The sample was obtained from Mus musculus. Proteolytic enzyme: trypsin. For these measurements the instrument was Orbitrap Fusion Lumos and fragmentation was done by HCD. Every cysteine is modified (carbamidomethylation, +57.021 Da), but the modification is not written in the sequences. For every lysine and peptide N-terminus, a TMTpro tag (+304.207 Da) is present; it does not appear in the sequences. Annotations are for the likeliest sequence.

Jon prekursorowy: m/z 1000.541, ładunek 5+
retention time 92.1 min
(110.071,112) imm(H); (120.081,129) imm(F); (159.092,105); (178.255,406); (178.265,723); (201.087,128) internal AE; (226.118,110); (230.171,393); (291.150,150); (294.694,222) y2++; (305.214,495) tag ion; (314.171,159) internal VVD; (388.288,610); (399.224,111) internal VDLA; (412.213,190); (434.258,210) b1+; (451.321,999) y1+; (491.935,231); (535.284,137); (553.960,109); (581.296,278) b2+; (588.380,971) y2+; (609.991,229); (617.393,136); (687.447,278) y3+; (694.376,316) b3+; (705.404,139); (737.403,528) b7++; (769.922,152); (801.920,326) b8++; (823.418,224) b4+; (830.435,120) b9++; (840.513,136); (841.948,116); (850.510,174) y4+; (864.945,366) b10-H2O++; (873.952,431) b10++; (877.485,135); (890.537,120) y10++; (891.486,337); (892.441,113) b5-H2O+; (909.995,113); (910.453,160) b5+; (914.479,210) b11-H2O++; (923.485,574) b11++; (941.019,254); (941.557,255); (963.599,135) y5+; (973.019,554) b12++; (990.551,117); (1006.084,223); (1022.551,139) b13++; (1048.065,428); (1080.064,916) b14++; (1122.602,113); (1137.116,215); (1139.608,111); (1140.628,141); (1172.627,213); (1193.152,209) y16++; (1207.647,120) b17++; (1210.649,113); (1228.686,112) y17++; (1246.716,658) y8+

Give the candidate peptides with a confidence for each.
EM(ox)IESMKEGSVVVDLAAEAGGNFETTKPGELYVHK (0.99)

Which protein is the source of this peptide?
NAD(P) transhydrogenase, mitochondrial (Nnt, Q61941), residues 332 to 366.